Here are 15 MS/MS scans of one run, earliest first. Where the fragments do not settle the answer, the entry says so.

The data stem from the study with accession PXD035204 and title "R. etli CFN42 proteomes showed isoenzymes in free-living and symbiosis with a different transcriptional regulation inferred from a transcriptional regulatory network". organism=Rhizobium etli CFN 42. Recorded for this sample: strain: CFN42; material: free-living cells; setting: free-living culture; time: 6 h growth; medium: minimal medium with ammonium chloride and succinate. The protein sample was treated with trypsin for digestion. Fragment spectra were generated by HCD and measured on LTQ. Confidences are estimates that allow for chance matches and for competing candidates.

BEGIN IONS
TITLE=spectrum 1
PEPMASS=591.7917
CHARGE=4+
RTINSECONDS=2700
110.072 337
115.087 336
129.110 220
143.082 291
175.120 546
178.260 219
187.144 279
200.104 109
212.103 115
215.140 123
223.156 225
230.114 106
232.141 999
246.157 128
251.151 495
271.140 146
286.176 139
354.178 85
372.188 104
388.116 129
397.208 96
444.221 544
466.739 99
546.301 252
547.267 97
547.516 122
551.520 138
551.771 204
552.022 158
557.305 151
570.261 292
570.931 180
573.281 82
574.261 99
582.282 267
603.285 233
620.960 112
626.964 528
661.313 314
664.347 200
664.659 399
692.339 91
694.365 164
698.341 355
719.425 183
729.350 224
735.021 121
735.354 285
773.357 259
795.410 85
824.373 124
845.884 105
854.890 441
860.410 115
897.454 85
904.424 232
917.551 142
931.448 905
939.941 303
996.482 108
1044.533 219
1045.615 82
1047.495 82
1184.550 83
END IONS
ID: AAQTLAVYSHHHDHTHLPDGR selected as M+1 (very strong)
Molecular formula: C102H151N35O31
Bond coverage: 17 of 20
Observed mass: 2363.138 Da (M+1 peak)
Labelled peaks:
232.141 y2
175.120 y1
444.221 y4
626.964 y16+++
251.151 int. HL
854.890 y14++
664.659 y17+++
698.341 y18+++
110.072 imm. H
115.087 a2
661.313 y11++
939.941 y16++
570.261 y14+++
143.082 b2
187.144 int. TL-CO
773.357 y13++
603.285 y15+++
904.424 y15++
223.156 int. HL-CO
694.365 y6
557.305 y5
271.140 b3
286.176 int. TLA
215.140 int. TL
212.103 int. QT-H2O
200.104 int. AQ
996.482 y17++
230.114 int. QT
845.884 y14-H2O++
372.188 b4
466.739 y8++
795.410 y7
354.178 b4-H2O
1184.550 y10
1047.495 y9

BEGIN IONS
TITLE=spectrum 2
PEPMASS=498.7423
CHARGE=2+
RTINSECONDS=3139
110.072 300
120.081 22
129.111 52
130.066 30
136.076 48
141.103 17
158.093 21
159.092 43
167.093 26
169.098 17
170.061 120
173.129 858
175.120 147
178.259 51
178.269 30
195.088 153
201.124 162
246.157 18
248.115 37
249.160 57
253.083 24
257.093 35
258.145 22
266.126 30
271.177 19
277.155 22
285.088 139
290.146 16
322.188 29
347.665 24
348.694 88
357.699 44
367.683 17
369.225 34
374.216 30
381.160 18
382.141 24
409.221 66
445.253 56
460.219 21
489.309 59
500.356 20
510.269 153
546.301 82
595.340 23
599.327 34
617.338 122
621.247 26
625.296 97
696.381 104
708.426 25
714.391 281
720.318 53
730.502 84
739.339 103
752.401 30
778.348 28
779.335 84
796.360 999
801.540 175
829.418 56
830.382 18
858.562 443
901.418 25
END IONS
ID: SLGNDTSFR (very strong)
Molecular formula: C41H65N13O16
Mass error: +2.8 ppm
Bond coverage: 7 of 8
Observed mass: 995.470 Da
Termini: one end was not made by the enzyme
Labelled peaks:
796.360 y7
173.129 a2
201.124 b2
510.269 y4
175.120 y1
739.339 y6
625.296 y5
779.335 y7-NH3
409.221 y3
322.188 y2
778.348 y7-H2O
258.145 b3
120.081 imm. F
158.093 y1-NH3

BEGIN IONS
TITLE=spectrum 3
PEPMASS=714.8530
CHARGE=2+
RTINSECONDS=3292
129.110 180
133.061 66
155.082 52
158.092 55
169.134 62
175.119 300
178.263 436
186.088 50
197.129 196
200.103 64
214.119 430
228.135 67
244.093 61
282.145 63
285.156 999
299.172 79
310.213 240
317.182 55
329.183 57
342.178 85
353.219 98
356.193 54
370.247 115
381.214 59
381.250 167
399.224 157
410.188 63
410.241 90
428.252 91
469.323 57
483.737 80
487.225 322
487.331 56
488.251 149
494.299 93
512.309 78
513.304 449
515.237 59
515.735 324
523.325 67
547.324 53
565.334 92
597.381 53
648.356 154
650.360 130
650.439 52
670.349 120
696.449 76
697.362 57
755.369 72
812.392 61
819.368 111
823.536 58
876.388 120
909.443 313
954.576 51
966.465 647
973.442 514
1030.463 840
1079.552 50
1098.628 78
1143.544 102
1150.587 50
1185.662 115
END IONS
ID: VNAIGPGPSM(+15.99)PSER selected as M+1 (very strong)
Molecular formula: C59H98N18O21S
Bond coverage: 8 of 13
Observed mass: 1427.691 Da (M+1 peak)
Labelled peaks:
285.156 b3
1030.463 y10
966.465 y10-CH4SO
973.442 y9
214.119 b2
515.735 y10++
487.225 y9++
909.443 y9-CH4SO
175.119 y1
488.251 y4
876.388 y8
819.368 y7
1143.544 y11
483.737 y10-CH4SO++
299.172 int. NAI
755.369 y7-CH4SO
410.188 y7++
812.392 y8-CH4SO
381.214 b4-NH3
158.092 y1-NH3
356.193 int. NAIG
155.082 int. GP
1079.552 y11-CH4SO
1150.587 y12-CH4SO
186.088 int. NA

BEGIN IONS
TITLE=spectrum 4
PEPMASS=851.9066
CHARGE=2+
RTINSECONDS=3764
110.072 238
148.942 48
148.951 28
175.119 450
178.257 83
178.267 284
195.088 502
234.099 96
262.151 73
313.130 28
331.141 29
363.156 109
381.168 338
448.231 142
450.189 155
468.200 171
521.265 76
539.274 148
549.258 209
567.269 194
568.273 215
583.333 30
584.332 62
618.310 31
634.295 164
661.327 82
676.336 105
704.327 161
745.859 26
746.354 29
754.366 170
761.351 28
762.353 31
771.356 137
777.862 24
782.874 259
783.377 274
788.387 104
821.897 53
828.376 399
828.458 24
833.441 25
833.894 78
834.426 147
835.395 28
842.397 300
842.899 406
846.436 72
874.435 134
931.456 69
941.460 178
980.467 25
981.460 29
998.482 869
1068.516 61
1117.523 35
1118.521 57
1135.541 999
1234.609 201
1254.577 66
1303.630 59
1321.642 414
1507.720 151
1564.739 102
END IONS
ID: HGWSVHGIGHGEWSR selected as M+1 (very strong)
Molecular formula: C76H104N26O20
Bond coverage: 13 of 14
Observed mass: 1701.799 Da (M+1 peak)
Labelled peaks:
1135.541 y10
998.482 y9
195.088 b2
175.119 y1
1321.642 y12
842.899 precursor-NH3++
828.376 y7
381.168 b3
842.397 precursor-H2O++
783.377 y14++ iso1
782.874 y14++
110.072 imm. H
568.273 y10++
549.258 b5-H2O
1234.609 y11
567.269 b5
941.460 y8
468.200 b4
754.366 y13++
634.295 y5
704.327 b6
450.189 b4-H2O
1507.720 y13
539.274 a5
448.231 y3
771.356 y6
874.435 b8
363.156 b3-H2O
676.336 a6
1564.739 y14
661.327 y12++
262.151 y2
846.436 a8
931.456 b9
1254.577 b12
1068.516 b10
1303.630 y12-H2O
1118.521 y10-NH3
1117.523 y10-H2O
762.353 b7 iso1
981.460 y9-NH3
331.141 int. GWS
313.130 int. GWS-H2O
761.351 b7
980.467 y9-H2O

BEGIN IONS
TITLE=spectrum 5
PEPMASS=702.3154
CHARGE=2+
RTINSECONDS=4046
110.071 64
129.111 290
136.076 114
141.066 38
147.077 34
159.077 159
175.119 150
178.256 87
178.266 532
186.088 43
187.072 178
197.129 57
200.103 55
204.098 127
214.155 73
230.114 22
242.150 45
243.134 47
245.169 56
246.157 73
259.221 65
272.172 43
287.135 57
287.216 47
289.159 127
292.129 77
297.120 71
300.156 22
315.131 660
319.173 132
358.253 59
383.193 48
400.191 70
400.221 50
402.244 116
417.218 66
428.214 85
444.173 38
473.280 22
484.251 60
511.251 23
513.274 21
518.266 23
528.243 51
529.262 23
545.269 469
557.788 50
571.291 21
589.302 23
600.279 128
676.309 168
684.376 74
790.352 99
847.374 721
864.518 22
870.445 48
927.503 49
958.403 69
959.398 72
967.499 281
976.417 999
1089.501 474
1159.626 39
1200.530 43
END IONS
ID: N(+0.98)AQIEGNMPEGSR (strong)
Molecular formula: C55H90N18O23S
Mass error: +1.1 ppm
Bond coverage: 9 of 12
Observed mass: 1402.616 Da
Labelled peaks:
976.417 y9
847.374 y8
315.131 b3
1089.501 y10
545.269 y5
187.072 b2
676.309 y6
159.077 a2
175.119 y1
319.173 y3
600.279 y11-H2O++
790.352 y7
428.214 b4
214.155 int. QI-CO
959.398 y9-NH3
297.120 b3-H2O
958.403 y9-H2O
287.135 a3
200.103 int. AQ
528.243 y5-NH3
400.221 a4
243.134 int. IE
242.150 int. QI
1200.530 y11-NH3
300.156 int. IEG

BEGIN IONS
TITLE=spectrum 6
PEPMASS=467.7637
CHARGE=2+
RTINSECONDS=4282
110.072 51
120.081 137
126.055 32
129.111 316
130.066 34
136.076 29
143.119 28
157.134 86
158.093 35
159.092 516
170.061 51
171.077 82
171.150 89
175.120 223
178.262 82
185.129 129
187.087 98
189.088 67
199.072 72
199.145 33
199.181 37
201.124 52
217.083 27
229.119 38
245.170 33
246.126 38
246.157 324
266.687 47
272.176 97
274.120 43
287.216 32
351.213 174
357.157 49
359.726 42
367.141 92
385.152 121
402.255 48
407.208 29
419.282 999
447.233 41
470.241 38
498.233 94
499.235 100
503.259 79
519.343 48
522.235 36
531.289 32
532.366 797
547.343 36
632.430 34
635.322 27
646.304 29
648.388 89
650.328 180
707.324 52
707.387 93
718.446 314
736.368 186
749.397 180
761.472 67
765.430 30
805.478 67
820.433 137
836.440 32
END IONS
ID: IAVFQEAR selected as M+1 (very strong)
Molecular formula: C42H68N12O12
Bond coverage: 6 of 7
Observed mass: 933.513 Da (M+1 peak)
Labelled peaks:
246.157 y2
175.120 y1
749.397 y6
650.328 y5
120.081 imm. F
820.433 y7
185.129 b2
157.134 a2
503.259 y4
158.093 y1-NH3

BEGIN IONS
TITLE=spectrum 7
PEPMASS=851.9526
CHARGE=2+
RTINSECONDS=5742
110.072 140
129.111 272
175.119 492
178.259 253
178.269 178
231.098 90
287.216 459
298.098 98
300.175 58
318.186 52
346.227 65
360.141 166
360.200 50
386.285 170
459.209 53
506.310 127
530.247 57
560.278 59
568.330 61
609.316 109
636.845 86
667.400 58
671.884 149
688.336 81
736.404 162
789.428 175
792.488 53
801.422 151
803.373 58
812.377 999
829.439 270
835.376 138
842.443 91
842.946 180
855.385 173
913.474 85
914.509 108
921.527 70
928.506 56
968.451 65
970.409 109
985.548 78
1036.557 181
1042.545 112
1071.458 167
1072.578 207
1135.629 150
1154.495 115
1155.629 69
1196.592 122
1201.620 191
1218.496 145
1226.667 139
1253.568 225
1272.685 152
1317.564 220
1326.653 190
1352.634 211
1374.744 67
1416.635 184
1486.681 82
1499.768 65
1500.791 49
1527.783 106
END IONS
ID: TEEVAINRPGEAFLR selected as M+1 (very strong)
Molecular formula: C74H120N22O24
Bond coverage: 7 of 14
Observed mass: 1701.891 Da (M+1 peak)
Labelled peaks:
175.119 y1
842.946 precursor-NH3++
789.428 y7
360.141 b3
736.404 y13++
671.884 y12++
1226.667 y11-NH3
506.310 y4
1196.592 b11
1042.545 y9-NH3
1527.783 b14
842.443 precursor-H2O++
231.098 b2
913.474 b8
1155.629 y10-NH3
530.247 b5
928.506 y8-NH3
459.209 b4

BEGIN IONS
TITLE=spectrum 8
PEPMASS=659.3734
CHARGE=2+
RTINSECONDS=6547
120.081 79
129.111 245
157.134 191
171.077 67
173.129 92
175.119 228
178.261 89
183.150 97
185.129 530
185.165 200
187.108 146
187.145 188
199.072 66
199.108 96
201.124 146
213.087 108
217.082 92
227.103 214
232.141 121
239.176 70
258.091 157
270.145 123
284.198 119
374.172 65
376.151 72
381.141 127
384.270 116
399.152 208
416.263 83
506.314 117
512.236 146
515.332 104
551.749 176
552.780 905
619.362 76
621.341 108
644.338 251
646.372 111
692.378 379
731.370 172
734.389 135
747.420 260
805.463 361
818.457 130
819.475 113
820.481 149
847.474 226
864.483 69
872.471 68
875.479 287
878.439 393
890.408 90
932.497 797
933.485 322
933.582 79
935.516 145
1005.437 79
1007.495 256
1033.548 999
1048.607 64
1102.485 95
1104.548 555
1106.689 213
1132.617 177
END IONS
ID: LAVTGGATMVQLR selected as M+1 (very strong)
Molecular formula: C56H101N17O17S
Bond coverage: 10 of 12
Observed mass: 1316.732 Da (M+1 peak)
Labelled peaks:
1033.548 y10
932.497 y9
185.129 b2
875.479 y8
747.420 y6
175.119 y1
157.134 a2
1132.617 y11
818.457 y7
284.198 b3
646.372 y5
515.332 y4
416.263 y3

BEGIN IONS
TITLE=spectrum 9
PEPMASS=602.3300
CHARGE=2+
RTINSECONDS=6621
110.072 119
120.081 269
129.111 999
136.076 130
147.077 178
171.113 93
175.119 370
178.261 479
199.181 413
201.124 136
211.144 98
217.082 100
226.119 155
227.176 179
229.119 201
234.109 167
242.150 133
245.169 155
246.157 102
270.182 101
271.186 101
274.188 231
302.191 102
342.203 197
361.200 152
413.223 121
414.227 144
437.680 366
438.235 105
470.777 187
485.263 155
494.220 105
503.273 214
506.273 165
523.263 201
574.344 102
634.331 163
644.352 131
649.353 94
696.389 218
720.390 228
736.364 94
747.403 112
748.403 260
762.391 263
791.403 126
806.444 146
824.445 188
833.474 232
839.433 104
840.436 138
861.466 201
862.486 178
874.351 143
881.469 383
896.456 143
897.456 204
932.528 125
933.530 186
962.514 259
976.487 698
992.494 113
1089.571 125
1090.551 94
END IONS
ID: ILDVQQFSPR selected as M+1 (very strong)
Molecular formula: C54H87N15O16
Bond coverage: 7 of 9
Observed mass: 1202.645 Da (M+1 peak)
Labelled peaks:
976.487 y8
199.181 a2
175.119 y1
120.081 imm. F
762.391 y6
861.466 y7
342.203 b3
227.176 b2
506.273 y4
634.331 y5
1089.571 y9

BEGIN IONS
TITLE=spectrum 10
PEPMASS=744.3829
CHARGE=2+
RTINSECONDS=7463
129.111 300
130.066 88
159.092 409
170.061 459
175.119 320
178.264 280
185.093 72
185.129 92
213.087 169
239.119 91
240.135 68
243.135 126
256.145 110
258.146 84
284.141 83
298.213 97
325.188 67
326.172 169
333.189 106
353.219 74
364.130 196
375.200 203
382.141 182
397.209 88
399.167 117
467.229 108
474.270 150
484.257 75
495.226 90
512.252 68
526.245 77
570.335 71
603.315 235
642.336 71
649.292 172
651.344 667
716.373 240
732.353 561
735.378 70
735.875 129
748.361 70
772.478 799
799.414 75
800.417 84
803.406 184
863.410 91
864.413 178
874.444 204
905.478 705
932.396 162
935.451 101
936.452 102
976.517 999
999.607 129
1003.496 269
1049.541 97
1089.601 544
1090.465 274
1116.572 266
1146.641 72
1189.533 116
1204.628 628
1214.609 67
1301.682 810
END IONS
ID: LAIVSAGYADGYMR selected as M+1 (weak)
Observed mass: 1486.751 Da (M+1 peak)
Labelled peaks:
175.119 y1
1090.465 y10
932.396 y8
1189.533 y11
298.213 b3
185.129 b2
526.245 y4

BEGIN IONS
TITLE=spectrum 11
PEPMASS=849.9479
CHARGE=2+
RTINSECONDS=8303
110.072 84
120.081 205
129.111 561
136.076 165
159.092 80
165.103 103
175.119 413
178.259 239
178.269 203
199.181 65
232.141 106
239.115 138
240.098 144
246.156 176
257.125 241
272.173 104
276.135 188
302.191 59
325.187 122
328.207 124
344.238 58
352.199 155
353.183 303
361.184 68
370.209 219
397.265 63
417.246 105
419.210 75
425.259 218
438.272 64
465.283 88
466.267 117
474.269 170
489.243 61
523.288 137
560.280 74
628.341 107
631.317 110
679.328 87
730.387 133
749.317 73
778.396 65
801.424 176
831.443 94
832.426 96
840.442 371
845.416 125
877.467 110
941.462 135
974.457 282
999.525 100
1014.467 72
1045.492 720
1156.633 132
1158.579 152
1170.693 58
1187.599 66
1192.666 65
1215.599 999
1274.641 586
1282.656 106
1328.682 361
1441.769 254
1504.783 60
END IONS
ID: QQLIGIAEDVAAAGGER selected as M+1 (very strong)
Molecular formula: C71H120N22O26
Bond coverage: 13 of 16
Observed mass: 1697.881 Da (M+1 peak)
Labelled peaks:
1215.599 y13
1045.492 y11
175.119 y1
840.442 precursor-H2O++
1328.682 y14
353.183 b3-NH3
974.457 y10
1441.769 y15
257.125 b2
370.209 b3
352.199 b3-H2O
1158.579 y12
240.098 b2-NH3
239.115 b2-H2O
523.288 b5-NH3
730.387 y8
845.416 y9
466.267 b4-NH3
631.317 y7
465.283 b4-H2O
560.280 y6
361.184 y3
489.243 y5

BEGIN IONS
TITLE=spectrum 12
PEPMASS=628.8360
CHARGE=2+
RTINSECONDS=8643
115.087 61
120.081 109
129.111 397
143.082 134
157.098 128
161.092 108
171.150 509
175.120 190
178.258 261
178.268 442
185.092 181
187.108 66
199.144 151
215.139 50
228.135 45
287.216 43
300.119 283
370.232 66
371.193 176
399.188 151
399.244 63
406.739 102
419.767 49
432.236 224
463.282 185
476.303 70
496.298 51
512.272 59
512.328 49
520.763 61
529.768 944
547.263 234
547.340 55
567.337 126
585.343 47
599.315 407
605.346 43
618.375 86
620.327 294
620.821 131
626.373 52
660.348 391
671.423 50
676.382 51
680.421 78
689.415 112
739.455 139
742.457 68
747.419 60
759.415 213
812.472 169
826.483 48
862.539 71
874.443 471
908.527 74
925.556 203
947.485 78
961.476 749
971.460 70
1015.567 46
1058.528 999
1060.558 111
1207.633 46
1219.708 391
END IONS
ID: VVPSDVLDAWR (very strong)
Molecular formula: C57H89N15O17
Mass error: +1.1 ppm
Bond coverage: 8 of 10
Observed mass: 1255.657 Da
Termini: one end was not made by the enzyme
Labelled peaks:
1058.528 y9
529.768 y9++
961.476 y8
171.150 a2
874.443 y7
660.348 y5
620.327 precursor-NH3++
300.119 int. PSD
547.263 y4
432.236 y3
759.415 y6
175.120 y1
185.092 int. PS
199.144 b2
399.188 int. VPSD
157.098 int. PS-CO
520.763 y9-H2O++
512.272 int. PSDVL

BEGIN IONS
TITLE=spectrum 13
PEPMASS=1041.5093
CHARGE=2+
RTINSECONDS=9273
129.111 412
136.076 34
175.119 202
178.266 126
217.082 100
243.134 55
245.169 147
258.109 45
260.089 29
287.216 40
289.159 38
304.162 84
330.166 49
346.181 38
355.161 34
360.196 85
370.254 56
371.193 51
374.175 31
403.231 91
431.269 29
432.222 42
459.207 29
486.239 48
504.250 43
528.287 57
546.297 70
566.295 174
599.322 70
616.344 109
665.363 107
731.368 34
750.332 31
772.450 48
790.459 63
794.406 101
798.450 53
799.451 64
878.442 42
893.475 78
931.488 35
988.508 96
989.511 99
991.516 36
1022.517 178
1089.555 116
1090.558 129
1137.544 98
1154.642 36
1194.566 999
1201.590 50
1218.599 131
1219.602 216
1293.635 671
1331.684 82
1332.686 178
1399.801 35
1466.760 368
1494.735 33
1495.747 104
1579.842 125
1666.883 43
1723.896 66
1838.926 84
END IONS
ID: SELEQYIETGSLDAIQER selected as M+1 (very strong)
Molecular formula: C88H141N23O35
Bond coverage: 14 of 17
Observed mass: 2081.004 Da (M+1 peak)
Labelled peaks:
1219.602 y11 iso1
175.119 y1
1332.686 y12 iso1
1218.599 y11
1090.558 y10 iso1
1089.555 y10
616.344 y5
1495.747 y13 iso1
217.082 b2
989.511 y9 iso1
988.508 y9
304.162 y2
1331.684 y12
371.193 int. LEQ
330.166 b3
486.239 y9-NH3++
432.222 y3
931.488 y8
136.076 imm. Y
731.368 y6
1494.735 y13
750.332 b6
459.207 b4

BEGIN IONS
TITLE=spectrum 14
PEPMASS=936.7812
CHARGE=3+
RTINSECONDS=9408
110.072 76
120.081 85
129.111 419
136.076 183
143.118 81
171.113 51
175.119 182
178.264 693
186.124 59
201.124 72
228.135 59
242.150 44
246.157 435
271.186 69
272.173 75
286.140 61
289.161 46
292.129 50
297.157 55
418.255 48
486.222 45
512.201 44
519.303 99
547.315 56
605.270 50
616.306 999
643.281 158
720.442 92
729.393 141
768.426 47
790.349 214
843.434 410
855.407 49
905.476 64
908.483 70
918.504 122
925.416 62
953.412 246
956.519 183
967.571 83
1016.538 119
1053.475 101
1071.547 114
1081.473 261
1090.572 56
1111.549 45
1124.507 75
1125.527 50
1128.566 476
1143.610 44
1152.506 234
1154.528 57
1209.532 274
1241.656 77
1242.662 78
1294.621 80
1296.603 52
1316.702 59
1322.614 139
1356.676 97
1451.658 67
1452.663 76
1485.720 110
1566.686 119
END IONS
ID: RDGANEFYQAGIEDLGDINIPSADAR selected as M+1 (very strong)
Molecular formula: C119H183N35O44
Bond coverage: 17 of 25
Observed mass: 2807.322 Da (M+1 peak)
Labelled peaks:
616.306 y6
1128.566 y11
246.157 y2
843.434 y8
1209.532 b11
1081.473 b9
953.412 b8
1152.506 b10
790.349 b7
136.076 imm. Y
956.519 y9
175.119 y1
643.281 b6
729.393 y7
1322.614 b12
1566.686 b14
1071.547 y10
1485.720 y14
1053.475 a9
1356.676 y13
120.081 imm. F
143.118 int. GI-CO
1294.621 a12
1242.662 y12 iso1
1241.656 y12
1452.663 b13 iso1
1451.658 b13
925.416 a8
286.140 int. DLG
228.135 int. IN
171.113 int. GI
292.129 int. YQ
605.270 b11++
1111.549 y11-NH3
242.150 int. AGI

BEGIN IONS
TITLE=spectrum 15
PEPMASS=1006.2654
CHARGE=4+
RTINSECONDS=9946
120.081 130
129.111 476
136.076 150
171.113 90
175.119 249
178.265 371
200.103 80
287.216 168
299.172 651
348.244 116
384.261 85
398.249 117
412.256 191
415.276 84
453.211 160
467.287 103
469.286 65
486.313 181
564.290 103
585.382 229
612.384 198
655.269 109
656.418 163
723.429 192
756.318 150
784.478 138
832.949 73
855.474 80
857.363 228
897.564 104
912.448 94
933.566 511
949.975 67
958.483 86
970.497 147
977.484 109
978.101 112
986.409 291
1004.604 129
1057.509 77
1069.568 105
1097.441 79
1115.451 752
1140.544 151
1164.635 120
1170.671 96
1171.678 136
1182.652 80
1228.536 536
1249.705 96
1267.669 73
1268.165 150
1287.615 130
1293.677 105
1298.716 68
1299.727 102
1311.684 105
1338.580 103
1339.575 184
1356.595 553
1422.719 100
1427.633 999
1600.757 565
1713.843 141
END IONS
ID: NAHLQPTGSAYFISPETTAVESHTLSVLVDNEPGVLAR selected as M+1 (strong)
Molecular formula: C177H278N48O59
Bond coverage: 12 of 37
Observed mass: 4021.032 Da (M+1 peak)
Labelled peaks:
175.119 y1
612.384 y6
1140.544 b11
1268.165 y24++ iso1
136.076 imm. Y
970.497 y9
1713.843 b16
120.081 imm. F
1287.615 b12
1164.635 y11-H2O
977.484 b10
1069.568 y10
564.290 b5
855.474 y8
1182.652 y11
1267.669 y24++